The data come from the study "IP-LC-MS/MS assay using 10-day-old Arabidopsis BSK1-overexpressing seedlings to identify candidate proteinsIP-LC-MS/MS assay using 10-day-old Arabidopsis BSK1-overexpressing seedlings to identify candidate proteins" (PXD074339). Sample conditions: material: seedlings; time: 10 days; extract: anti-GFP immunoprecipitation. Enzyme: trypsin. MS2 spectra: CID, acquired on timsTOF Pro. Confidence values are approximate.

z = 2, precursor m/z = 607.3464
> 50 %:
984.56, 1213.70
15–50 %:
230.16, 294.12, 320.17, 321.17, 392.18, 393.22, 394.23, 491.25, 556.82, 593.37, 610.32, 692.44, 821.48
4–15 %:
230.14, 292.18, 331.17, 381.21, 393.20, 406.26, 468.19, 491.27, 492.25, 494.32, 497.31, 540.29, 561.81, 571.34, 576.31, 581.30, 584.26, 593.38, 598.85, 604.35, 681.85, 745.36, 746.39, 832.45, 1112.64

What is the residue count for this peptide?
10 residues.

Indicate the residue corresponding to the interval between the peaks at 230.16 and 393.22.
The gap is 163.06, which matches tyrosine (Y), residue mass 163.06.

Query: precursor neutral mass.
The expression (m/z − 1.00728) × 2 evaluates to 1212.678 Da.

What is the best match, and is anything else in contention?
TKYEVVLYAK - 0.99

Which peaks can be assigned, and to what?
[(230.16, "b2"), (381.21, "y3"), (392.18, "internal YEV"), (393.22, "b3"), (491.25, "internal YEVV"), (556.82, "y9^2"), (593.37, "y5"), (692.44, "y6"), (821.48, "y7"), (984.56, "y8"), (1112.64, "y9")]